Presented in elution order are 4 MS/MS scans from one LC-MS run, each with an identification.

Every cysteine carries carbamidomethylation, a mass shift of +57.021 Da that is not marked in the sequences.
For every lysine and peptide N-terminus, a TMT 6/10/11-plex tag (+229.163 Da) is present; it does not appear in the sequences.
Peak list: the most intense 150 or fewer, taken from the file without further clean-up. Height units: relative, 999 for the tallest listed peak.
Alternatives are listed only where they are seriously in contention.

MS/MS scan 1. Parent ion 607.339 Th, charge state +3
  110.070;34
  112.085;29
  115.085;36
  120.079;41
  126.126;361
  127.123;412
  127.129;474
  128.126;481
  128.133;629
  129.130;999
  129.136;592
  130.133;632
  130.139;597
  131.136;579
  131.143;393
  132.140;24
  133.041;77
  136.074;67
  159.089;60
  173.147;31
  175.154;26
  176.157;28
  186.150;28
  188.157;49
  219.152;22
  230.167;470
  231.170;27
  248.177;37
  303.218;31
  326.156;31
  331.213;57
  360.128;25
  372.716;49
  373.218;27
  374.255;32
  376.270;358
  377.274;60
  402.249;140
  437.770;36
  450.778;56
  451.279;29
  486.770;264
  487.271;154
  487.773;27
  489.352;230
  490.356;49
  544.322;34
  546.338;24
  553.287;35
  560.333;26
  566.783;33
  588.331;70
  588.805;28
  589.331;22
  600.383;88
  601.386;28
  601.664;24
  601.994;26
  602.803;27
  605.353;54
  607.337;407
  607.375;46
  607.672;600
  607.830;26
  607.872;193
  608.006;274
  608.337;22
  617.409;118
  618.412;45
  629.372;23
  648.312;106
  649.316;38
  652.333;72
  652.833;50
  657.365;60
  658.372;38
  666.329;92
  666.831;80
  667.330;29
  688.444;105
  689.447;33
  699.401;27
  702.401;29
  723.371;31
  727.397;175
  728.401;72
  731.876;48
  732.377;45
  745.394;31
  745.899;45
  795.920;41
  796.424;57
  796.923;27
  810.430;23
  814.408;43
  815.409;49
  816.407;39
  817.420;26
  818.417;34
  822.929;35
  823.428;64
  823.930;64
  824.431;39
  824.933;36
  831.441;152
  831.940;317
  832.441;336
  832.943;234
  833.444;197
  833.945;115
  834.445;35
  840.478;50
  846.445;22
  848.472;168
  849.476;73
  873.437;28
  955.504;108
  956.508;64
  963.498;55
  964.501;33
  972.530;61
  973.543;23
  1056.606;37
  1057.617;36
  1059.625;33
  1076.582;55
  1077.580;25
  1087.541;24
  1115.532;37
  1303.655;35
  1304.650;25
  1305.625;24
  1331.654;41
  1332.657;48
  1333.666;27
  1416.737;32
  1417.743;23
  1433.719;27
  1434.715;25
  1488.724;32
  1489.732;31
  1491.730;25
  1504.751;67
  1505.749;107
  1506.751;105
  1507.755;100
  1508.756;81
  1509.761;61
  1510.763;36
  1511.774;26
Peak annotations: 376.27 y1 +K; 489.35 y2 +L; 617.41 y3 +Q; 688.44 y4 +A; 848.47 y5 +C; 963.50 y6 +D; 1076.58 y7 +L; 745.39 y10^2+ +AWR; 331.21 b1 +T; 402.25 b2 +A; 588.33 b3 +W; 372.72 b4^2+ +R; 972.53 b6 +LD; 486.77 b6^2+; 566.78 b7^2+ +C; 1331.65 b9 +AQ; 666.33 b9^2+; 600.38 y3-NH3; 831.44 y5-NH3; 727.40 b4-NH3; 840.48 b5-NH3; 955.50 b6-NH3; 1115.53 b7-NH3; 303.22 a1; 374.26 a2; 560.33 a3; 1303.66 a9; 601.66 precursor-NH3^3+; 607.34 precursor^3+; 360.13 internal CAQ; 112.09 Imm-R-NH3; 133.04 Imm-C(cam); 159.09 Imm-W; 230.17 whole tag; 126.13 reporter ion; 127.12 reporter ion; 127.13 reporter ion; 128.13 reporter ion; 128.13 reporter ion; 129.13 reporter ion; 129.14 reporter ion; 130.13 reporter ion; 130.14 reporter ion; 131.14 reporter ion; 131.14 reporter ion; 132.14 reporter ion iso1; 231.17 whole tag iso1; 373.22 b4^2+ iso1; 377.27 y1 iso1; 487.27 b6^2+ iso1; 487.77 b6^2+ iso2; 490.36 y2 iso1; 589.33 b3 iso1; 601.39 y3-NH3 iso1; 601.99 precursor-NH3^3+ iso1; 607.67 precursor^3+ iso1; 608.01 precursor^3+ iso2; 608.34 precursor^3+ iso3; 618.41 y3 iso1; 666.83 b9^2+ iso1; 667.33 b9^2+ iso2; 689.45 y4 iso1; 728.40 b4-NH3 iso1; 745.90 y10^2+ iso1; 849.48 y5 iso1; 956.51 b6-NH3 iso1; 964.50 y6 iso1; 1077.58 y7 iso1; 1304.65 a9 iso1; 1332.66 b9 iso1; 1333.67 b9 iso2
ID: TAWRLDCAQLK
Assignment confidence: secure, 99%
Modifications: only the fixed ones; Theoretical neutral mass: 1819.0180 Da; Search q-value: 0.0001; From protein: 2',3'-cyclic-nucleotide 3'-phosphodiesterase (Cnp, P16330); Residues the ladder does not order: none

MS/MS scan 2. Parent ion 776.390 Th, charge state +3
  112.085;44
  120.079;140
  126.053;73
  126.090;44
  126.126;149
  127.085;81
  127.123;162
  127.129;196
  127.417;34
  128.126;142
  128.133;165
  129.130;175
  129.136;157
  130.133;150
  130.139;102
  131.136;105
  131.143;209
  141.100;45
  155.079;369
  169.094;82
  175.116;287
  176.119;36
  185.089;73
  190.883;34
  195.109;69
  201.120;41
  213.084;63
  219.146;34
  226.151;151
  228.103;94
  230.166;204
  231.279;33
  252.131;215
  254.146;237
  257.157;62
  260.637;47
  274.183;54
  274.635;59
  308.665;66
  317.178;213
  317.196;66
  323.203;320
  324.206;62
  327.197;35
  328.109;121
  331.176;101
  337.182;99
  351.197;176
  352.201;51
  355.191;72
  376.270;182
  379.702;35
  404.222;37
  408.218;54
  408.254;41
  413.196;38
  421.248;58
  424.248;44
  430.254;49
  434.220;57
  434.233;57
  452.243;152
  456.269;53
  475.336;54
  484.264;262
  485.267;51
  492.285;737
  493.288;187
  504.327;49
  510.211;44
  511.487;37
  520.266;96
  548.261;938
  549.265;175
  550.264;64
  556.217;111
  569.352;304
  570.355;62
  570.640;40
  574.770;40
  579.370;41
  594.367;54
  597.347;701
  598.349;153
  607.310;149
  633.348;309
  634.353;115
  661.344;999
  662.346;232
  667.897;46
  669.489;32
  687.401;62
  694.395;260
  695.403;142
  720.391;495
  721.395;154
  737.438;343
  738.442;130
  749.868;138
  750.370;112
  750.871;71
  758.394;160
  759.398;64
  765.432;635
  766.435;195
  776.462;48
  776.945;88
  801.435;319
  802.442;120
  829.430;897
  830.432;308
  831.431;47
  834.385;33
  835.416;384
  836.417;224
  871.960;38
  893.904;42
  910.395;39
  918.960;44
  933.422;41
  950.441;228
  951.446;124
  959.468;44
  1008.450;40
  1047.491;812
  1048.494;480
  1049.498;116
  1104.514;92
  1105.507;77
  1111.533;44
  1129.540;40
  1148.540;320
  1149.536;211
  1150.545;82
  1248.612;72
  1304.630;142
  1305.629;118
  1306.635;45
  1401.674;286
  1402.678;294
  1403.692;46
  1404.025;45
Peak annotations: 175.12 y1 +R; 274.18 y2 +V; 421.25 y3 +F; 492.29 y4 +A; 607.31 y5 +D; 720.39 y6 +L; 835.42 y7 +D; 950.44 y8 +D; 1047.49 y9 +P; 1148.54 y10 +T; 574.77 y10^2+; 1304.63 y12 +GV; 1401.67 y13 +P; 749.87 y14^2+ +P; 434.22 b2 +GM[Oxidation]; 548.26 b3 +N; 661.34 b4 +L; 758.39 b5 +P; 829.43 b6 +A; 257.16 y2-NH3; 404.22 y3-NH3; 933.42 y8-NH3; 484.26 b3-CH4SO; 597.35 b4-CH4SO; 694.40 b5-CH4SO; 765.43 b6-CH4SO; 520.27 a3; 633.35 a4; 801.44 a6; 127.09 internal PG-CO; 141.10 internal PA-CO; 155.08 internal PG; 169.09 internal PA; 185.09 internal PD-CO; 195.11 internal PP; 201.12 internal VT; 213.08 internal PD; 252.13 internal PPG; 254.15 internal PGV; 328.11 internal PDD; 351.20 internal PPGV; 355.19 internal PGVT; 413.20 internal VTPD; 452.24 internal PPGVT; 556.22 internal PDDLD; 112.09 Imm-R-NH3; 120.08 Imm-F; 230.17 whole tag; 126.13 reporter ion; 127.12 reporter ion; 127.13 reporter ion; 128.13 reporter ion; 128.13 reporter ion; 129.13 reporter ion; 129.14 reporter ion; 130.13 reporter ion; 130.14 reporter ion; 131.14 reporter ion; 131.14 reporter ion; 176.12 y1 iso1; 352.20 internal PPGV iso1; 485.27 b3-CH4SO iso1; 493.29 y4 iso1; 549.27 b3 iso1; 550.26 b3 iso2; 598.35 b4-CH4SO iso1; 634.35 a4 iso1; 662.35 b4 iso1; 695.40 b5-CH4SO iso1; 721.40 y6 iso1; 750.37 y14^2+ iso1; 750.87 y14^2+ iso2; 759.40 b5 iso1; 766.44 b6-CH4SO iso1; 802.44 a6 iso1; 830.43 b6 iso1; 831.43 b6 iso2; 836.42 y7 iso1; 951.45 y8 iso1; 1048.49 y9 iso1; 1049.50 y9 iso2; 1149.54 y10 iso1; 1150.55 y10 iso2; 1305.63 y12 iso1; 1306.64 y12 iso2; 1402.68 y13 iso1; 1403.69 y13 iso2
ID: GM[Oxidation]NLPAPPGVTPDDLDAFVR
Assignment confidence: secure, 99%
Modifications: oxidation on M2; Theoretical neutral mass: 2326.1830 Da; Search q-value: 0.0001; From protein: Coiled-coil and C2 domain-containing protein 1B (Cc2d1b, Q8BRN9); Residues the ladder does not order: G1-M2, G9-V10

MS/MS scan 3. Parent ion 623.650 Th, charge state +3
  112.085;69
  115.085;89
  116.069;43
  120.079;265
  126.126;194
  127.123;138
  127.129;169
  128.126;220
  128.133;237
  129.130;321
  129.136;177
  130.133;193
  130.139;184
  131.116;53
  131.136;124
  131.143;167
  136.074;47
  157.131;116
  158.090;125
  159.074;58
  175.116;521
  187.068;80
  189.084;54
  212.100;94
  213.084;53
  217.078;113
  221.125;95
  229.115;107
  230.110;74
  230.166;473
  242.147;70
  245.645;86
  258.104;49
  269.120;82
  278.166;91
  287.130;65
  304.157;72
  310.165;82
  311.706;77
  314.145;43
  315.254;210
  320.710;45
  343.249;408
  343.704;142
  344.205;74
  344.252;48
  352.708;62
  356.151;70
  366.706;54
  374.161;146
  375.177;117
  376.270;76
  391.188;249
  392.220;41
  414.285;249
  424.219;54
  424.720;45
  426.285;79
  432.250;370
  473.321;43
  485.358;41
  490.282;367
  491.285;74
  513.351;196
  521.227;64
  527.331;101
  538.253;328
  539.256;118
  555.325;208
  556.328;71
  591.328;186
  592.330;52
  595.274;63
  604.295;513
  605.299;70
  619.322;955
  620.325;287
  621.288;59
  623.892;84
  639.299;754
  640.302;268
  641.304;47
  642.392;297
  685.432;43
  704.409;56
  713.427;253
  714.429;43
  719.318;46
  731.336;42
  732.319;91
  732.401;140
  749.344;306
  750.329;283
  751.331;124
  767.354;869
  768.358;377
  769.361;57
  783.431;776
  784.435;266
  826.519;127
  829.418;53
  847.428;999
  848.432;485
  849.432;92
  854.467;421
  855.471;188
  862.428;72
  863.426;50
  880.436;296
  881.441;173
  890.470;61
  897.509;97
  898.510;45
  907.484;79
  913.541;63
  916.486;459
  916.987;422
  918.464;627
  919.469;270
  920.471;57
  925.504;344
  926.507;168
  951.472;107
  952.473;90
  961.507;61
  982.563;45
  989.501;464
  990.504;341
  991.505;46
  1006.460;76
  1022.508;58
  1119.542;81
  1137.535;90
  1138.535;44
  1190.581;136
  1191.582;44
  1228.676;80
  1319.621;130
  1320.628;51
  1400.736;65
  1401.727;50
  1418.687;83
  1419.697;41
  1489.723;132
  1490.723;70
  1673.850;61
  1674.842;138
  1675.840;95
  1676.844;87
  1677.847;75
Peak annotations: 175.12 y1 +R; 304.16 y2 +E; 391.19 y3 +S; 538.25 y4 +F; 639.30 y5 +T; 767.35 y6 +Q; 880.44 y7 +I; 951.47 y8 +A; 1022.51 y9 +A; 1137.54 y10 +D; 343.25 b1 +L; 490.28 b2 +M[Oxidation]; 619.32 b3 +E; 732.40 b4 +L; 847.43 b5 +D; 918.46 b6 +A; 989.50 b7 +A; 158.09 y1-NH3; 287.13 y2-NH3; 374.16 y3-NH3; 521.23 y4-NH3; 621.29 y5-H2O; 749.34 y6-H2O; 750.33 y6-NH3; 375.18 y6-H2O^2+; 862.43 y7-H2O; 426.29 b2-CH4SO; 555.33 b3-CH4SO; 783.43 b5-CH4SO; 829.42 b5-H2O; 854.47 b6-CH4SO; 925.50 b7-CH4SO; 315.25 a1; 591.33 a3; 704.41 a4; 890.47 a6; 961.51 a7; 159.07 internal DA-CO; 187.07 internal DA; 189.08 internal SE-CO; 212.10 internal QT-H2O; 217.08 internal SE; 229.12 internal LD; 230.11 internal QT; 242.15 internal IQ; 258.10 internal DAA; 112.09 Imm-R-NH3; 120.08 Imm-F; 230.17 whole tag; 126.13 reporter ion; 127.12 reporter ion; 127.13 reporter ion; 128.13 reporter ion; 128.13 reporter ion; 129.13 reporter ion; 129.14 reporter ion; 130.13 reporter ion; 130.14 reporter ion; 131.14 reporter ion; 131.14 reporter ion; 344.25 b1 iso1; 491.29 b2 iso1; 539.26 y4 iso1; 556.33 b3-CH4SO iso1; 592.33 a3 iso1; 620.33 b3 iso1; 640.30 y5 iso1; 641.30 y5 iso2; 751.33 y6-NH3 iso1; 768.36 y6 iso1; 769.36 y6 iso2; 784.44 b5-CH4SO iso1; 848.43 b5 iso1; 849.43 b5 iso2; 855.47 b6-CH4SO iso1; 863.43 y7-H2O iso1; 881.44 y7 iso1; 919.47 b6 iso1; 920.47 b6 iso2; 926.51 b7-CH4SO iso1; 952.47 y8 iso1; 990.50 b7 iso1; 991.51 b7 iso2; 1138.54 y10 iso1
ID: LM[Oxidation]ELDAAIQTFSER
Assignment confidence: secure, 99%
Modifications: oxidation on M2; Theoretical neutral mass: 1867.9553 Da; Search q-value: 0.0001; From protein: Nesprin-1 (Syne1, Q6ZWR6); Residues the ladder does not order: none

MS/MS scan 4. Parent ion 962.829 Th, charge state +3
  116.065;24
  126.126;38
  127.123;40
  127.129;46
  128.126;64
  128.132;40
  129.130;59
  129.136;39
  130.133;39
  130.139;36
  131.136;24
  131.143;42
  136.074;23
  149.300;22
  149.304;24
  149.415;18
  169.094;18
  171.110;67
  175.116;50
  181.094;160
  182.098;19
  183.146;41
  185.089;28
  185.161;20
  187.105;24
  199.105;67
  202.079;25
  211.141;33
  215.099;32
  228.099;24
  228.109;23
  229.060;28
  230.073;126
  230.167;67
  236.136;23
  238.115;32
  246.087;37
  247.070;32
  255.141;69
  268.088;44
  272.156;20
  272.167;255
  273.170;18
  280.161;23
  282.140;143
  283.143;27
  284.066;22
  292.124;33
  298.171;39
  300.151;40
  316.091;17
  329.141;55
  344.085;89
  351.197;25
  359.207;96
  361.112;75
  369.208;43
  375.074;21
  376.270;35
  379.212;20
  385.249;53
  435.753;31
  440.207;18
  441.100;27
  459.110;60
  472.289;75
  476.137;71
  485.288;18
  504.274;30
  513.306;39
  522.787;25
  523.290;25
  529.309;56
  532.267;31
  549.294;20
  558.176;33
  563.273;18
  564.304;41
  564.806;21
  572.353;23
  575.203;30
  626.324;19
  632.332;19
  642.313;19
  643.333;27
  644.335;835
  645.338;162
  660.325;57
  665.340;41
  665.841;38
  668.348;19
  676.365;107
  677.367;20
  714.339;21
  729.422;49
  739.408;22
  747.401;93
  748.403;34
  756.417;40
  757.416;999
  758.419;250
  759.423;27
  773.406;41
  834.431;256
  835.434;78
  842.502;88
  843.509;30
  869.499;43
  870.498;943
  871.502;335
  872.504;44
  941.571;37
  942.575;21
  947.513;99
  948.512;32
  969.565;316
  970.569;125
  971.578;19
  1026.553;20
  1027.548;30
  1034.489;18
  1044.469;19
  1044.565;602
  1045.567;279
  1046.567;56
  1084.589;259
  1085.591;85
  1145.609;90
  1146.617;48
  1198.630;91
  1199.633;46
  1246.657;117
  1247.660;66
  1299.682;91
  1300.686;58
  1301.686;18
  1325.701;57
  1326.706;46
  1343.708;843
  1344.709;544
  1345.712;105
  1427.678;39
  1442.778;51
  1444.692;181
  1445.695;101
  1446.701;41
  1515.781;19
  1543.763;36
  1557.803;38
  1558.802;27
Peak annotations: 175.12 y1 +R; 272.17 y2 +P; 385.25 y3 +I; 513.31 y4 +Q; 676.37 y5 +Y; 747.40 y6 +A; 834.43 y7 +S; 947.51 y8 +L; 1044.57 y9 +P; 522.79 y9^2+; 1145.61 y10 +T; 1246.66 y11 +T; 1343.71 y12 +P; 1442.78 y13 +V; 1557.80 y14 +D; 359.21 b1 +E; 472.29 b2 +L; 529.31 b3 +G; 644.34 b4 +D; 757.42 b5 +L; 870.50 b6 +L; 969.57 b7 +V; 1084.59 b8 +D; 1198.63 b9 +N; 1444.69 b11 +MD; 1543.76 b12 +V; 255.14 y2-NH3; 1026.55 y9-H2O; 1027.55 y9-NH3; 564.30 y10-H2O^2+; 1325.70 y12-H2O; 626.32 b4-H2O; 739.41 b5-H2O; 1427.68 b11-NH3; 729.42 a5; 842.50 a6; 941.57 a7; 171.11 internal LG; 181.09 internal PT-H2O; 183.15 internal PL-CO; 187.11 internal VD-CO; 199.11 internal PT; 202.08 internal DN-CO; 211.14 internal PL; 215.10 internal VD; 230.07 internal DN; 246.09 internal NM; 247.07 internal MD; 272.16 internal LSA; 280.16 internal VPT-H2O; 282.14 internal PTT-H2O; 292.12 internal YQ; 298.17 internal VPT; 300.15 internal PTT; 329.14 internal VDN; 361.11 internal DNM; 369.21 internal PLSA; 476.14 internal DNMD; 532.27 internal PLSAY; 660.33 internal PLSAYQ; 136.07 Imm-Y; 230.17 whole tag; 126.13 reporter ion; 127.12 reporter ion; 127.13 reporter ion; 128.13 reporter ion; 128.13 reporter ion; 129.13 reporter ion; 129.14 reporter ion; 130.13 reporter ion; 130.14 reporter ion; 131.14 reporter ion; 131.14 reporter ion; 182.10 internal PT-H2O iso1; 273.17 y2 iso1; 283.14 internal PTT-H2O iso1; 523.29 y9^2+ iso1; 564.81 y10-H2O^2+ iso1; 645.34 b4 iso1; 677.37 y5 iso1; 748.40 y6 iso1; 758.42 b5 iso1; 759.42 b5 iso2; 835.43 y7 iso1; 843.51 a6 iso1; 871.50 b6 iso1; 872.50 b6 iso2; 942.58 a7 iso1; 948.51 y8 iso1; 970.57 b7 iso1; 971.58 b7 iso2; 1045.57 y9 iso1; 1046.57 y9 iso2; 1085.59 b8 iso1; 1146.62 y10 iso1; 1199.63 b9 iso1; 1247.66 y11 iso1; 1326.71 y12-H2O iso1; 1344.71 y12 iso1; 1345.71 y12 iso2; 1445.70 b11 iso1; 1446.70 b11 iso2; 1558.80 y14 iso1
ID: ELGDLLVDNMDVPTTPLSAYQIPR
Assignment confidence: secure, 99%
Modifications: only the fixed ones; Theoretical neutral mass: 2885.5048 Da; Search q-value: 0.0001; From protein: GRB2-associated-binding protein 2 (Gab2, Q9Z1S8); Residues the ladder does not order: none

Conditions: The sample comes from Mus musculus. Sample conditions: run type: fraction series; material: striatum; mixed conditions: vehicle + L-dopa and sitagliptin + L-dopa; fraction: fraction 01. Proteolysis: trypsin. Acquisition details: instrument Orbitrap Exploris 240, fragmentation HCD.